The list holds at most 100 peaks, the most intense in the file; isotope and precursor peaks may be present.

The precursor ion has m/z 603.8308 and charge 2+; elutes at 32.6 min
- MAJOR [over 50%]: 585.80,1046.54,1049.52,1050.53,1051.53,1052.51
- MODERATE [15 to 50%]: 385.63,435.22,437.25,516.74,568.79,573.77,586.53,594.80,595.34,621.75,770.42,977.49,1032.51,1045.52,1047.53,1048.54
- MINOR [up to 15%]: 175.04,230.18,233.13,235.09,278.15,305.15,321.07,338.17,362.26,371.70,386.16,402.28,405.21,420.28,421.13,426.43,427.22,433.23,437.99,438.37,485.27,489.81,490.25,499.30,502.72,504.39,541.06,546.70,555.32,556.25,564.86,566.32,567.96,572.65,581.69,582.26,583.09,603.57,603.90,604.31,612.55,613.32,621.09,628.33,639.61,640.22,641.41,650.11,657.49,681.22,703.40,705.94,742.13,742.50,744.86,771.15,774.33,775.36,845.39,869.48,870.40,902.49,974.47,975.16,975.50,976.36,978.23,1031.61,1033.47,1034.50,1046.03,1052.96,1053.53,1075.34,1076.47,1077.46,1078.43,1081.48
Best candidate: [TMTpro]-GAAHEVYR (99%)
Modifications: a TMTpro tag on the N-terminus; Molecular formula: C47[13C]7H84N14[15N]2O15; Calculated mass: 1205.6478 Da; Precursor mass error: -0.6 ppm; Matched intensity: 29%; Bond coverage: 7 of 7; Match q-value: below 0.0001; From protein: Putative peptidase (KY5_4292c, A0A291QBY5); Position in protein: 577-584; Organism: Streptomyces formicae; Precursor neutral mass: 1205.647 Da; Order not shown by the fragments: none
Annotated peaks: y1 = 175.04, y2 = 338.17, y3 = 437.25, y4 = 566.32, y5 = 703.40, y6 = 774.33, y7 = 845.39, b1 = 362.26, b2 = 433.23, b3 = 504.39, b4 = 641.41, b5 = 770.42, b5^2+ = 385.63, b6 = 869.48, b6^2+ = 435.22, b7 = 1032.51, b7^2+ = 516.74, y2-17 or b4^2+ = 321.07, precursor-18^2+ = 594.80, y6 isotope = 775.36, b6 isotope = 870.40, b7 isotope = 1033.47

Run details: The sample was prepared from Streptomyces formicae. Experimental condition: material: whole-cell biomass; medium: SFM agar; time: 5 days growth. Digestion of the proteins employed trypsin. Measured on Orbitrap Eclipse (CID). Fragment m/z values are accurate only to about 0.5.